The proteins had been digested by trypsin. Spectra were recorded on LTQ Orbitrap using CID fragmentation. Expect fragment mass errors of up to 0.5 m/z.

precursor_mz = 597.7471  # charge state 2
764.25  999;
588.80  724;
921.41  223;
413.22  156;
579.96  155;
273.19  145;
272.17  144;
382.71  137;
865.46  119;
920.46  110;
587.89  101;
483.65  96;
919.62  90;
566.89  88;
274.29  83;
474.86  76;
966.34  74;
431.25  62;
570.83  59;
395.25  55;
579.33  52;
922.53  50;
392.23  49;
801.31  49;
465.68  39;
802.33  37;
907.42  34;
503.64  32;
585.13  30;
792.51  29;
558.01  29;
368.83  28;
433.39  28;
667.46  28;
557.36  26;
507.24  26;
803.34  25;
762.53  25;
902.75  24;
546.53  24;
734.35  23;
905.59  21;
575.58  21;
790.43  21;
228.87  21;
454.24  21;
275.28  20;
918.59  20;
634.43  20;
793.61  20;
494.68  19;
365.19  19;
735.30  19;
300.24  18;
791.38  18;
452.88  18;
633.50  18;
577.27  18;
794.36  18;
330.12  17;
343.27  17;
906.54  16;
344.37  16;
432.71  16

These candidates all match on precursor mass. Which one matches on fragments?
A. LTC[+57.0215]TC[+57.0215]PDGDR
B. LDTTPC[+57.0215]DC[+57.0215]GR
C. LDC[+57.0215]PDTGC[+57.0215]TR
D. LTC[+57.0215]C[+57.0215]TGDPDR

B - LDTTPC[+57.0215]DC[+57.0215]GR.

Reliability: secure
Fragment assignments: 392.23 y3 +C[+57.0215]GR; 507.24 y4 +D; 764.25 y6 +PC[+57.0215]; 382.71 y6^2; 865.46 y7 +T; 433.39 y7^2; 966.34 y8 +T; 483.65 y8^2; 431.25 b4; 413.22 b4-H2O; 588.80 p-H2O^2